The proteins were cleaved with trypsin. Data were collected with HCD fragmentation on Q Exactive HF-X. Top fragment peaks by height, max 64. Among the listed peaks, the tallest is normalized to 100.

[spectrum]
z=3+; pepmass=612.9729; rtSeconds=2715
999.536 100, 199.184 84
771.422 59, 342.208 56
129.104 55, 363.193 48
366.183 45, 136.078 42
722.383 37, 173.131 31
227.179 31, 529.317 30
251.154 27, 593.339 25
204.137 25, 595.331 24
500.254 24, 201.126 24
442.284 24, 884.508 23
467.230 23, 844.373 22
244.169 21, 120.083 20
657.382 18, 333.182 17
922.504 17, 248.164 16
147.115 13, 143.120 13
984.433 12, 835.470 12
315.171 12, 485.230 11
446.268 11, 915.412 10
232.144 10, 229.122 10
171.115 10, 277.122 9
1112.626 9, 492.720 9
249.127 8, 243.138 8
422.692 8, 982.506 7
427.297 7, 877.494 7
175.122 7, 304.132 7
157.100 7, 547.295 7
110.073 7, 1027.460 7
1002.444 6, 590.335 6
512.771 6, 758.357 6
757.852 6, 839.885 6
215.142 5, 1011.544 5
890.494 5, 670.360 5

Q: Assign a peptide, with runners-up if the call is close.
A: M[Oxidation]SHISTGGGASLEFIEGK
Match confidence: very strong, 99%

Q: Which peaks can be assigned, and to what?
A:
110.073 → immonium H
120.083 → immonium F
129.104 → y1-H2O
147.115 → y1
204.137 → y2
315.171 → y3-H2O
333.182 → y3
422.692 → b9(2+)
446.268 → y4
485.230 → b4
492.720 → b11-H2O(2+)
593.339 → y5
722.383 → y6
835.470 → y7
844.373 → b9
915.412 → b10
922.504 → y8
984.433 → b11-H2O
1002.444 → b11
Likely also present: IIDINQSPIGR, 2+, precursor 613.36. Ions: y1 175.122, b2 227.179, y2 232.144, b3 342.208, y4 442.284, y5 529.317, y6 657.382, y7 771.422, y8 884.508, y9 999.536, y10 1112.626